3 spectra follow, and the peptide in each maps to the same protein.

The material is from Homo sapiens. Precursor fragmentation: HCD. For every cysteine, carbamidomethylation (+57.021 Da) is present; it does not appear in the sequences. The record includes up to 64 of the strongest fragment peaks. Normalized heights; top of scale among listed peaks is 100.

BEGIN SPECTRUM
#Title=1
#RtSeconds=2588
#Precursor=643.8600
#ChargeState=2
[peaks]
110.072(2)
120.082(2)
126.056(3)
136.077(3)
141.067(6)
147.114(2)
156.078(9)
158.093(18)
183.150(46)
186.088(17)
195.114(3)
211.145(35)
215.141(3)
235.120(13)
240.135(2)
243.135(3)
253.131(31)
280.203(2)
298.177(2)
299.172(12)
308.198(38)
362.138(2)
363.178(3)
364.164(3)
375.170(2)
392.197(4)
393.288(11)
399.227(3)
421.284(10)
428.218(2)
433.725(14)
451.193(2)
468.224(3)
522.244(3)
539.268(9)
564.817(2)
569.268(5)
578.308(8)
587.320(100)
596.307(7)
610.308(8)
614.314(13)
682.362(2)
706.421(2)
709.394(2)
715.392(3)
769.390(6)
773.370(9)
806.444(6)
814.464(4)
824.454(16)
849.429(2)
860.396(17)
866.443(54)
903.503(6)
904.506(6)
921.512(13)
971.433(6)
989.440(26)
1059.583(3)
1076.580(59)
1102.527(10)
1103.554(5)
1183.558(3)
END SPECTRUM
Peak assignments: 156.078 is y1, 253.131 is y2, 468.224 is y4, 569.268 is y5, 682.362 is y6, 769.390 is y7, 866.443 is y8, 433.725 is y8(2+), 1076.580 is y10, 587.320 is y11(2+), 211.145 is b2, 308.198 is b3, 421.284 is b4, 235.120 is y2-18, 363.178 is y3-18, 364.164 is y3-17, 451.193 is y4-17, 183.150 is a2, 280.203 is a3, 393.288 is a4, 195.114 is int PP, 215.141 is int LT, 298.177 is int LPS, 399.227 is int PSLT, 614.314 is int PSLTSQ, 110.072 is imm H
Assignment: LPPLPSLTSQPH (confidence 99%)

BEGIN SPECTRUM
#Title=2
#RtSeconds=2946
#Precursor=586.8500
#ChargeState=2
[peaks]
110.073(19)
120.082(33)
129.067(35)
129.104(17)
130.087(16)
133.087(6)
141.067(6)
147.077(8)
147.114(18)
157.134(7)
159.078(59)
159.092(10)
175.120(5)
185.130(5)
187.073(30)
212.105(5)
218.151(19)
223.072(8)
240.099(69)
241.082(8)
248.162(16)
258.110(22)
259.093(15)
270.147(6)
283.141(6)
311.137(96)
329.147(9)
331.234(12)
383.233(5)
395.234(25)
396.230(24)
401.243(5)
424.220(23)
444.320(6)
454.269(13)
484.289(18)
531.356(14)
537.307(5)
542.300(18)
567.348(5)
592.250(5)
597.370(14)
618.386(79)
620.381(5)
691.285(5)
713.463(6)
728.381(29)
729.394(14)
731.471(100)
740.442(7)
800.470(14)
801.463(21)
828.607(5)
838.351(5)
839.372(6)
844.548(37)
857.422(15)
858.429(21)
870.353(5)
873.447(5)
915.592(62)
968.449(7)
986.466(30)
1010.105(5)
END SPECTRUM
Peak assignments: 147.114 is y1, 218.151 is y2, 331.234 is y3, 444.320 is y4, 531.356 is y5, 618.386 is y6, 731.471 is y7, 844.548 is y8, 915.592 is y9, 258.110 is b2, 329.147 is b3, 129.104 is y1-18, 130.087 is y1-17, 713.463 is y7-18, 240.099 is b2-18, 241.082 is b2-17, 311.137 is b3-18, 424.220 is b4-18, 537.307 is b5-18, 157.134 is int AL-28, 185.130 is int AL, 401.243 is int LLSS
Assignment: EQALLSSILAK (confidence 99%)

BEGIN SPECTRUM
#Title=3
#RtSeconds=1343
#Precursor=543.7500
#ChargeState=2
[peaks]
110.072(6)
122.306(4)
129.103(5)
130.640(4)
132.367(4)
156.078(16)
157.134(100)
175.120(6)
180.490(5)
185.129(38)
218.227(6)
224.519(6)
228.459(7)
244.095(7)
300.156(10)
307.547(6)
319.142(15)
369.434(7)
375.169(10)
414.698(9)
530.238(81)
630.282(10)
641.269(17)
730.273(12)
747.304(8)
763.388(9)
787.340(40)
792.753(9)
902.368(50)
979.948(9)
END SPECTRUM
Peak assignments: 156.078 is y1, 319.142 is y2, 530.238 is y4, 787.340 is y7, 902.368 is y8, 185.129 is b2, 300.156 is b3, 641.269 is y5-18, 157.134 is a2, 244.095 is int N[+0.9840]GA, 375.169 is int PNY, 110.072 is imm H
Assignment: ALN[+0.9840]GAEPNYH (confidence 99%)

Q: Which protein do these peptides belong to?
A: Ragulator complex protein LAMTOR1 (LAMTOR1, Q6IAA8).

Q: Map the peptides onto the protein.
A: ALNGAEPNYH (32-41), EQALLSSILAK (50-60), LPPLPSLTSQPH (105-116).

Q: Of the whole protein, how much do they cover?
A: 33 out of 161 residues (20%).